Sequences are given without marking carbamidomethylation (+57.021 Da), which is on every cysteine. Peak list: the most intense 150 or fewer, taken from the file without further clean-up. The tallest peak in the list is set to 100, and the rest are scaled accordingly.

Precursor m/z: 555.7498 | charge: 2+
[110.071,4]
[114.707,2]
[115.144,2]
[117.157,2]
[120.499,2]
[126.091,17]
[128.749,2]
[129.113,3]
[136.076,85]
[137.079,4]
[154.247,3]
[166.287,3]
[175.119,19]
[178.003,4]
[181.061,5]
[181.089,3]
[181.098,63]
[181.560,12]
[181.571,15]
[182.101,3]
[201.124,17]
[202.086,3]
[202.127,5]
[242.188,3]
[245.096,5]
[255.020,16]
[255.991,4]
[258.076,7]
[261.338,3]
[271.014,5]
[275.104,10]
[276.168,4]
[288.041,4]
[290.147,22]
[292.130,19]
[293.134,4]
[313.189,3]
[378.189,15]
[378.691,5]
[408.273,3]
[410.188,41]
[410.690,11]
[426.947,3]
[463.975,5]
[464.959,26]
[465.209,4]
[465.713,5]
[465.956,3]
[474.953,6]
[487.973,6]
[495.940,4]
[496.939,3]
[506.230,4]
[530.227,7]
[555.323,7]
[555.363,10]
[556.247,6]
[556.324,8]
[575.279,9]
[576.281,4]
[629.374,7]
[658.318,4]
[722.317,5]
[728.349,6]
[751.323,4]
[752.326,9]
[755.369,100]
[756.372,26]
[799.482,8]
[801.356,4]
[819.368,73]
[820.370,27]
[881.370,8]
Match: YQPM(ox)K(ac)DDR [99%]
Molecular formula: C46H71N13O17S
Calculated monoisotopic mass: 1109.4812 Da
Precursor mass error: +3.5 ppm
Matched intensity: 60%
Backbone bonds with an ion: 5 of 7
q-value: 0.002
From protein: Flavin carrier protein 2 (FLC2, P39719)
Position in protein: 617-624
Organism: Saccharomyces cerevisiae
Measured neutral mass: 1109.485 Da
Annotated peaks: 175.119 [y1], 290.147 [y2], 575.279 [y4], 722.317 [y5], 819.368 [y6], 410.188 [y6^2+], 292.130 [b2], 658.318 [y5-64], 755.369 [y6-64], 801.356 [y6-18], 378.189 [y6-64^2+], 465.209 [y7-18^2+], 275.104 [b2-17], 530.227 [internal PM(ox)K(ac)D], 126.091 [immonium K(ac)-17], 129.113 [immonium R], 136.076 [immonium Y], 137.079 [immonium Y isotope], 293.134 [b2 isotope], 378.691 [y6-64^2+ isotope], 410.690 [y6^2+ isotope], 576.281 [y4 isotope], 756.372 [y6-64 isotope], 820.370 [y6 isotope]

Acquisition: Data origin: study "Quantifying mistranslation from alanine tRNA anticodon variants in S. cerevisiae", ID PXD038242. Sample source (organism): Saccharomyces cerevisiae. The sample: material: cells; medium: medium lacking leucine and uracil. Proteolytic enzyme: trypsin. Instrument used: Orbitrap Eclipse. Fragmentation used: HCD.